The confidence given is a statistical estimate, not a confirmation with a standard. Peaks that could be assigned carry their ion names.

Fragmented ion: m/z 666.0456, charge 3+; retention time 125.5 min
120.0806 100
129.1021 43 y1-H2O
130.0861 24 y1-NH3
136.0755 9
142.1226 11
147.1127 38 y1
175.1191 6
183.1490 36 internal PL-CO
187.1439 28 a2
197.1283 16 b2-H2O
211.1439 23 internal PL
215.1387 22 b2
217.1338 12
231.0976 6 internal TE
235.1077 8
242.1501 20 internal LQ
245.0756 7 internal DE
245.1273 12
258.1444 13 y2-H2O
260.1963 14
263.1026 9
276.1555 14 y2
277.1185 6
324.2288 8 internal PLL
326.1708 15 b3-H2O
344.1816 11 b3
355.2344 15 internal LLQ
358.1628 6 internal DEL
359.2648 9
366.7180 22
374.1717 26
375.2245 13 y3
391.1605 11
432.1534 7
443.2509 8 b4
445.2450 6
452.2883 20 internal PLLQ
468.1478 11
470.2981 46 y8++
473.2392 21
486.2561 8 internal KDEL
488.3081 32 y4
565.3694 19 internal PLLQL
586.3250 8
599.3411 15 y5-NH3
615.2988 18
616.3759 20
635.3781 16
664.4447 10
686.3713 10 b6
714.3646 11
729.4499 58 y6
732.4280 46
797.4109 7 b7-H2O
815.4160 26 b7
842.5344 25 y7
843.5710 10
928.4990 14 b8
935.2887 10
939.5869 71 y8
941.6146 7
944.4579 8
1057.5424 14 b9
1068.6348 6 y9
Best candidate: LTEVKDELEPLLQLVEK (near certain)
Elemental formula: C90H154N20O30 | Calculated mass: 1995.1140 Da | Error: +0.5 ppm | Intensity explained: 61% | Backbone bonds with an ion: 13 of 16 | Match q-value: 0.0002 | Source protein: Something about silencing protein 10 (Utp3, Q9JI13) | Protein's organism: Mus musculus | Observed mass: 1995.115 Da

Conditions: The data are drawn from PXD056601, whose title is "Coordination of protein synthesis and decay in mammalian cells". The sample is from Mus musculus. Digested with trypsin. MS instrument: Orbitrap Exploris 480 | fragmentation: HCD.